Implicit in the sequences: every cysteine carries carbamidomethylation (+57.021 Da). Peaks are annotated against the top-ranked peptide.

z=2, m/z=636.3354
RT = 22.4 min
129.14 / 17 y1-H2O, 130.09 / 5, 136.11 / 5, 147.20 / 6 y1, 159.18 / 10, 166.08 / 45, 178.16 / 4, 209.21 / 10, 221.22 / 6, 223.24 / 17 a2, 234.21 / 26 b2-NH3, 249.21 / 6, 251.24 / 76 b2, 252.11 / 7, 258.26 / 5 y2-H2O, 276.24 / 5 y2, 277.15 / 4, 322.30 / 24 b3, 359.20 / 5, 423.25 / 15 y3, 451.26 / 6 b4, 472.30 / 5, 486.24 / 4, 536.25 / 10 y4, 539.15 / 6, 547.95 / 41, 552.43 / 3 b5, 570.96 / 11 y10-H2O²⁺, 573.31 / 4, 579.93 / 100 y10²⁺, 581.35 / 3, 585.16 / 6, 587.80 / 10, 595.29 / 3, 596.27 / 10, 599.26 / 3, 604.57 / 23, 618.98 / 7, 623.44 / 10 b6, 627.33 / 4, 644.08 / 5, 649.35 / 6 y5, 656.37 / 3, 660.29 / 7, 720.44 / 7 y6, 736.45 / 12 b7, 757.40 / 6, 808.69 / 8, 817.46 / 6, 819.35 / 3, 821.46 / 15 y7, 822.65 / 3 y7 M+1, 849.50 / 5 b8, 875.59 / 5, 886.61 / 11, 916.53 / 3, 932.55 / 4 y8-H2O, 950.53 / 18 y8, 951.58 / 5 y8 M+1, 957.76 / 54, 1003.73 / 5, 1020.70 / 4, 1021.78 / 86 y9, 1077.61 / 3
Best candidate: IHAETALLM[Oxidation]EK
How sure: 99%
Modifications: oxidation on M9 | Chemical formula: C55H94N14O18S | Calculated monoisotopic mass: 1270.6591 Da | Backbone bonds with an ion: 10 of 10 | Neutral mass: 1270.656 Da

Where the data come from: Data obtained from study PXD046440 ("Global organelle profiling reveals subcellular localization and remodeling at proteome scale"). Species listed for the study: Homo sapiens and Human coronavirus OC43. Conditions of this sample: strain: HEK293; material: cells. For digestion, trypsin was used. Mass spectrometer Orbitrap Fusion Lumos, fragmentation HCD. MS2 resolution: low (0.5 m/z tolerance).